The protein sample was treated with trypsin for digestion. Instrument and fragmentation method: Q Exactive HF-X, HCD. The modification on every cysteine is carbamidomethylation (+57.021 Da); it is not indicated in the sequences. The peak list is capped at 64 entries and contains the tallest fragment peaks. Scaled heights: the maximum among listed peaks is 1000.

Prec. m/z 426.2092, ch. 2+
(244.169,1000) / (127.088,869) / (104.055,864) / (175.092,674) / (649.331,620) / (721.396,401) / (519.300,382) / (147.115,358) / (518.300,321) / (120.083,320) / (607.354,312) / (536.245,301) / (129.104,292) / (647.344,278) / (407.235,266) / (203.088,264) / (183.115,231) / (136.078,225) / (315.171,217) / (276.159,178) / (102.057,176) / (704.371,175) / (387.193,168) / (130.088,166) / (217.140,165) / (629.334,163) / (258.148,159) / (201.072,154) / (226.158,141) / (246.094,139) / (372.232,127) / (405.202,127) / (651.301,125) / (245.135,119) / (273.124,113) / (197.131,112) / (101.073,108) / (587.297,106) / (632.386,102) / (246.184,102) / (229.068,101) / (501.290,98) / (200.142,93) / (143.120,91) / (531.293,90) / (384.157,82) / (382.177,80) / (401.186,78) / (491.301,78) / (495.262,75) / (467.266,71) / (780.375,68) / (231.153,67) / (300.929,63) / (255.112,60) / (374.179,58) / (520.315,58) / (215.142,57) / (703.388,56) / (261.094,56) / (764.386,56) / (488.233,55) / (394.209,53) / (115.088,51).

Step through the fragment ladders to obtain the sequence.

The 2+ precursor at m/z 426.2092 corresponds to a neutral mass of 850.404 Da.

y ladder as read from the C-terminus, with water plus a proton (19.018) as the base:
y1 147.115: +128.097 = K
y2 276.159: +129.044 = E
y3 405.202: +129.043 = E
y4 536.245: +131.043 = M
y5 649.331: +113.086 = L/I
y6 780.375: +131.044 = M
Gap between the last y ion and the whole peptide (MH+): 71.04 = A

AMLMEEK, calculated mass 850.393 Da, is the peptide that was matched. Telling L from I takes more than these masses.

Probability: 0.99
Ion assignments: 104.055 (immonium M), 175.092 (a(2)+), 649.331 (y(5)+), 147.115 (y(1)+), 536.245 (y(4)+), 129.104 (y(1)-H2O+), 203.088 (b(2)+), 276.159 (y(2)+), 102.057 (immonium E), 387.193 (y(3)-H2O+), 130.088 (y(1)-NH3+), 258.148 (y(2)-H2O+), 405.202 (y(3)+), 382.177 (y(6)-NH3++), 780.375 (y(6)+), 374.179 (internal LME)